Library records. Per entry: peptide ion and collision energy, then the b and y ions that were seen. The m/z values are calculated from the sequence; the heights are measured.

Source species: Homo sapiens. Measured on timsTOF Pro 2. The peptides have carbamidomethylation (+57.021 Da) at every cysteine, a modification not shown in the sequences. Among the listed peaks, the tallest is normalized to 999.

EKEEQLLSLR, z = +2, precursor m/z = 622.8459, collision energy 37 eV
375.235 411 y3
488.319 999 y4
601.403 803 y5
729.462 627 y6
757.373 264 b6
858.504 529 y7
870.457 764 b7
987.547 431 y8

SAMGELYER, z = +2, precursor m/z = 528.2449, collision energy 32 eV
304.162 201 y2
467.225 432 y3
580.309 626 y4
709.352 701 y5
766.373 999 y6
897.413 835 y7
968.451 239 y8

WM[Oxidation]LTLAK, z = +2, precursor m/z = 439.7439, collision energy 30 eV
218.150 273 y2
331.234 453 y3
432.282 999 y4
447.206 348 b3
545.366 292 y5
692.401 583 y6

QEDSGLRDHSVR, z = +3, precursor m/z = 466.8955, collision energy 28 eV
249.643 759 y4++
361.219 606 y3
441.749 999 y7++
470.260 673 y8++
498.278 253 y4
513.776 739 y9++
519.734 699 b9++
571.289 779 y10++
613.305 293 y5
635.810 553 y11++

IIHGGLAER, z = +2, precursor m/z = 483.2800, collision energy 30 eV
304.162 160 y2
364.234 228 b3
478.277 136 b5
488.283 167 y4
545.304 208 y5
591.361 215 b6
602.326 999 y6
662.398 232 b7
739.385 419 y7
791.441 249 b8
852.469 211 y8

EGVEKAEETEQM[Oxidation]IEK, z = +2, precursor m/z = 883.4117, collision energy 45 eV
389.239 256 y3
536.275 573 y4
614.314 609 b6
664.333 731 y5
743.357 889 b7
793.376 877 y6
872.400 792 b8
894.424 609 y7
973.447 329 b9
1023.466 646 y8
1152.509 999 y9